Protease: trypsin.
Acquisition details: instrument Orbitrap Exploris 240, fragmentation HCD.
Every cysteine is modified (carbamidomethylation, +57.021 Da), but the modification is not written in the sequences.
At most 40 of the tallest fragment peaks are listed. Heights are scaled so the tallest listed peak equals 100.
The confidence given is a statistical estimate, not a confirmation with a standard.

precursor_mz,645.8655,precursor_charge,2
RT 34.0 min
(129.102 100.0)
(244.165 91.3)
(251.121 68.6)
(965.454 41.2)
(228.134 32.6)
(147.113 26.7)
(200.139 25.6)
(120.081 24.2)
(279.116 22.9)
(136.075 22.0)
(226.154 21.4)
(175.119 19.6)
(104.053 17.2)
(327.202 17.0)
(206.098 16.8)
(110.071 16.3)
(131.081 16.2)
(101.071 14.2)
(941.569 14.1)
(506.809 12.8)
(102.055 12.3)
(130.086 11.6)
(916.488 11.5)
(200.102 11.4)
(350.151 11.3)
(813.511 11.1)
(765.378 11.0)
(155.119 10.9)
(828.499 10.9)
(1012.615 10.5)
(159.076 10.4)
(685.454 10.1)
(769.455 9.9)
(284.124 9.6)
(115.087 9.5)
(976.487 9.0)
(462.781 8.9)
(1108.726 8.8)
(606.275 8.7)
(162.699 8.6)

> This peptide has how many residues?
Residues: 11.

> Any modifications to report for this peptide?
Nope.

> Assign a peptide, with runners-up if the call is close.
MFAQQKVTLPK (0.99)

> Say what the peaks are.
101.071 (immonium Q) | 104.053 (immonium M) | 120.081 (immonium F) | 129.102 (y1-H2O) | 130.086 (y1-NH3) | 147.113 (y1) | 200.102 (int. AQ) | 226.154 (y2-H2O) | 244.165 (y2) | 251.121 (a2) | 279.116 (b2) | 350.151 (b3) | 462.781 (y8-NH3^2) | 506.809 (y9^2) | 606.275 (b5) | 685.454 (y6) | 813.511 (y7) | 916.488 (b8-H2O) | 941.569 (y8) | 1012.615 (y9)

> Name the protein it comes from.
Replication factor C subunit 2 (RFC2, P35250), residues 122 to 132.

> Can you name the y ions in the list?
y1, y2, y6, y7, y8 and y9.

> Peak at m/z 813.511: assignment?
The peak at m/z 813.511 belongs to y7, i.e. the last 7 residues (QKVTLPK), charge 1+.